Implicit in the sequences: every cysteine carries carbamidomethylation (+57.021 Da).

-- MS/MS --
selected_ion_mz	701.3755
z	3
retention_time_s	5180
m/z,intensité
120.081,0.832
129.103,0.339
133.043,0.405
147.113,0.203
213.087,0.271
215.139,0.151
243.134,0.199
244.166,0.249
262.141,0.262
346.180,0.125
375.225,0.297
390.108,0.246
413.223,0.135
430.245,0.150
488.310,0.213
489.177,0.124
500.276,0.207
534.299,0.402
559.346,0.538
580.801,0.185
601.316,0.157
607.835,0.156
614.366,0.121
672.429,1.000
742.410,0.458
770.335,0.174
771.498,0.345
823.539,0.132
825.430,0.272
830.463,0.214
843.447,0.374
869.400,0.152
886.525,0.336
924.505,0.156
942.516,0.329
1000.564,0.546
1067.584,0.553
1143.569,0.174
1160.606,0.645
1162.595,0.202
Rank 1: IEKELETVCNDVLALLDK (99%)
Intensity explained: 64%; Bonds covered: 13 of 17; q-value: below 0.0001; Species: Mus musculus
Ion assignments:
- y6, 672.43
- y10, 1160.61
- y9, 1000.56
- y5, 559.35
- C(cam) immonium, 133.04
- b7, 843.45
- y7, 771.50
- y1-18, 129.10
- y8, 886.53
- b8, 942.52
- y3, 375.23
- b7-18, 825.43
- y2, 262.14
- internal CND, 390.11
- y4, 488.31
- b4, 500.28
- y1, 147.11
- b2, 243.13
- y10^2+, 580.80
- y10-17, 1143.57
- b8-18, 924.51
- a2, 215.14
- b7-18^2+, 413.22
- internal VCND, 489.18

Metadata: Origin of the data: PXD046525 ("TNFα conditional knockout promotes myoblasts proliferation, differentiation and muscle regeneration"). The origin of the sample is Mus musculus. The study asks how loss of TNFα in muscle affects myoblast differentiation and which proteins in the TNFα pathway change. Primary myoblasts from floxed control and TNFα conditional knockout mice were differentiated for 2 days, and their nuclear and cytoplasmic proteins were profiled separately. Sample conditions: material: primary myoblasts; genotype: floxed control (Tnf flox); time: 2 days differentiation; extract: nuclear protein fraction. The proteins were cleaved with trypsin. Acquisition: HCD on Orbitrap Exploris 480.